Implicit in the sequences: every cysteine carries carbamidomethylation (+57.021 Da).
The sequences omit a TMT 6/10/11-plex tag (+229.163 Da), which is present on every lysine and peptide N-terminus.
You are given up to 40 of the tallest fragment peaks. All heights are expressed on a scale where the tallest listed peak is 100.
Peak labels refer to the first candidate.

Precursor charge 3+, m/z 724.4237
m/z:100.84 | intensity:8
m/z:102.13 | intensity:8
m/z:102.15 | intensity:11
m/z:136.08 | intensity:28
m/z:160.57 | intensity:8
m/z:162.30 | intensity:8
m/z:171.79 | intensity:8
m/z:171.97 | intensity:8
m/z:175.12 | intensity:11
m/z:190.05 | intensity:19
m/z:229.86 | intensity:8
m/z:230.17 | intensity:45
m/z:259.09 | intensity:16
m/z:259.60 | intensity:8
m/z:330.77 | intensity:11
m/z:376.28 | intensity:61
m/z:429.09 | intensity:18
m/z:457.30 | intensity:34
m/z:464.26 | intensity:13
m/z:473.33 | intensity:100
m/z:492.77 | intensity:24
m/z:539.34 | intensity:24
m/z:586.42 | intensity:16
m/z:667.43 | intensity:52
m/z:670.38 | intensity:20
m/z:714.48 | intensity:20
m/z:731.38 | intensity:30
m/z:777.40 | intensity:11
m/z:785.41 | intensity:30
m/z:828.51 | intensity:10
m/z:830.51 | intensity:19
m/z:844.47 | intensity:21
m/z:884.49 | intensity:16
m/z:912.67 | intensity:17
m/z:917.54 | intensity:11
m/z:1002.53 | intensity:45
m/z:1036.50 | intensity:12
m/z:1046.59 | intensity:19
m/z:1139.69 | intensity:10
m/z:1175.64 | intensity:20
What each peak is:
376.28,y(1) +K
473.33,y(2) +P
586.42,y(3) +I
731.38,b(5)
844.47,b(6) +I
1002.53,b(8) +TG
230.17,whole tag
Putative peptide: VEGTDITGIEEIVIPK (prob. 90%)
Modifications: only the fixed ones
Formula: C92[13C]8H169N19[15N]2O31
Theoretical neutral mass: 2170.2502 Da
Error: -0.4 ppm
Explained intensity: 37%
Bonds covered: 6 of 15
Taxon: Rattus norvegicus

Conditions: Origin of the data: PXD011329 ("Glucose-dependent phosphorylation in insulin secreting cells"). The material is from Rattus norvegicus. Sample conditions: strain: INS-1E; material: cell lysate; medium: Krebs-Ringer bicarbonate HEPES buffer; multiplexed conditions: high glucose 16.7 mM and low glucose 2.5 mM at 5, 30 and 60 min. Protease: trypsin. Acquired on LTQ Orbitrap Elite.